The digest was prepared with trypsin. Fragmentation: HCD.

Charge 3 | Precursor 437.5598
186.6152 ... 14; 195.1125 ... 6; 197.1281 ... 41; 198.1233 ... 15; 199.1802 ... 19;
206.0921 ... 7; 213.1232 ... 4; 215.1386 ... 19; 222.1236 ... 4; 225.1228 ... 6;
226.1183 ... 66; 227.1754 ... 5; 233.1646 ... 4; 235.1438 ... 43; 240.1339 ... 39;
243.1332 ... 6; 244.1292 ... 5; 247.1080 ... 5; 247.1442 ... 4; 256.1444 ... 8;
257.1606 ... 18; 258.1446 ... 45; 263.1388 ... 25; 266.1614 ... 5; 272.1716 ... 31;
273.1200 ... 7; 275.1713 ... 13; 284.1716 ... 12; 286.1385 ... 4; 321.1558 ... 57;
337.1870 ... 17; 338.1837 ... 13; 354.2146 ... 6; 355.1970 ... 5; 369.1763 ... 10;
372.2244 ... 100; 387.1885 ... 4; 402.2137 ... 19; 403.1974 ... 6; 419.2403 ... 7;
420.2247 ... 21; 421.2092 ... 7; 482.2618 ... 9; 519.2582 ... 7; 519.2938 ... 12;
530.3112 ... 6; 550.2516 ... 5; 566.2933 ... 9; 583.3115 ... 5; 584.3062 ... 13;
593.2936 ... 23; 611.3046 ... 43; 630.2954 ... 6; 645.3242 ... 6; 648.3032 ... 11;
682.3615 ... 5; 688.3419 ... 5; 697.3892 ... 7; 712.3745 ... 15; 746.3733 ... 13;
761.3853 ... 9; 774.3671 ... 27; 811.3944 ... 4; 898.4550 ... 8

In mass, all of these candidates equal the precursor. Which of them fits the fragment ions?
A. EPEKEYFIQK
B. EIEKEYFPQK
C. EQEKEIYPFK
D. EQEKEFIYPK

B, which is EIEKEYFPQK. Matched b and y ions per candidate: 1 for A, 7 for B, 0 for C and 0 for D.

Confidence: 0.99
Peak labels:
  186.6152 y3++
  215.1386 a2
  225.1228 b2-H2O
  243.1332 b2
  257.1606 y2-H2O
  258.1446 y2-NH3
  275.1713 y2
  354.2146 y3-H2O
  355.1970 y3-NH3
  369.1763 int EKE-H2O
  372.2244 y3
  387.1885 int EKE
  403.1974 int KEY-H2O
  421.2092 int KEY
  482.2618 b4-H2O
  519.2938 y4
  550.2516 int EKEY
  611.3046 b5-H2O
  682.3615 y5
  774.3671 b6-H2O
  811.3944 y6